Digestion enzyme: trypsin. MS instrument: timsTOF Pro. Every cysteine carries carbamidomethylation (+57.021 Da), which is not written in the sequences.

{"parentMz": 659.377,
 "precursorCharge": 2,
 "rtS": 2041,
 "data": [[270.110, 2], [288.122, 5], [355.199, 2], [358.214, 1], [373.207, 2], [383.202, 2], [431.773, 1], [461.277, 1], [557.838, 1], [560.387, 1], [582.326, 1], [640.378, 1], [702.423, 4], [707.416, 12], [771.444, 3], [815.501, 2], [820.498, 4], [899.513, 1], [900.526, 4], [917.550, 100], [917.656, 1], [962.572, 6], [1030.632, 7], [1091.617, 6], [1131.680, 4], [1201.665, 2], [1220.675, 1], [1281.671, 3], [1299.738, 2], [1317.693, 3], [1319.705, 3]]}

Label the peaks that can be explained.
y4 at 461.28 | y6 +FV at 707.42 | y7 +I at 820.50 | y8 +P at 917.55 | y9 +L at 1030.63 | y10 +T at 1131.68 | b3 +GET at 288.12 | y8-NH3 at 900.53 | y10-NH3++ at 557.84 | b3-H2O at 270.11 | b4-H2O at 383.20 | internal-PIF at 358.21

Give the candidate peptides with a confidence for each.
GETLPIFVNSLK, 0.99

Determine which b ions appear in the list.
b3.

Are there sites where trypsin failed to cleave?
Missed sites: 0.